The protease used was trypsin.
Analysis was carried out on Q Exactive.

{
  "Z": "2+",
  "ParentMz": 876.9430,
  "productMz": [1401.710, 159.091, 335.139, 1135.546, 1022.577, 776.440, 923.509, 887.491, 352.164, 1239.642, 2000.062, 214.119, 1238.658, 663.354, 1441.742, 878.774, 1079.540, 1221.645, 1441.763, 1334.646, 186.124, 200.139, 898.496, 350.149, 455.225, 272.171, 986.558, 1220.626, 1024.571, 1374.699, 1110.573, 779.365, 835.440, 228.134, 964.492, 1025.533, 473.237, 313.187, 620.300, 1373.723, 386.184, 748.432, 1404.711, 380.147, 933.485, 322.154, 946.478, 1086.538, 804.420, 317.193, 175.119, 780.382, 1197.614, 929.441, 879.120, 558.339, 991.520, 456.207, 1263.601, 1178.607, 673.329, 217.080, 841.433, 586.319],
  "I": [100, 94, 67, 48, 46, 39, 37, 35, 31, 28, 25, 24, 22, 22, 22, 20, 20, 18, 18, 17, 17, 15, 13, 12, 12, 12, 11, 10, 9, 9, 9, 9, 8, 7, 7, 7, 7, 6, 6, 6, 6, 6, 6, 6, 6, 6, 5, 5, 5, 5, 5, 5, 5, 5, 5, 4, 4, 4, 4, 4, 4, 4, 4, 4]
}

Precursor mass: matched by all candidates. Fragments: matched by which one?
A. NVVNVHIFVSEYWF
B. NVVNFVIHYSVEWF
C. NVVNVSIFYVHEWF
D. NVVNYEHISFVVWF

Best fit: A
Count of matched b and y ions: 9 for A, 5 for B, 4 for C and 4 for D.

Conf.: high, 99%
Fragment matches: [(352.16, "y2"), (214.12, "b2"), (313.19, "b3"), (663.35, "b6"), (776.44, "b7"), (923.51, "b8"), (1022.58, "b9"), (1238.66, "b11"), (1401.71, "b12"), (1220.63, "b11-H2O"), (186.12, "a2"), (1373.72, "a12"), (217.08, "SE internal"), (322.15, "YW-CO internal"), (350.15, "YW internal"), (380.15, "SEY internal"), (159.09, "immonium W")]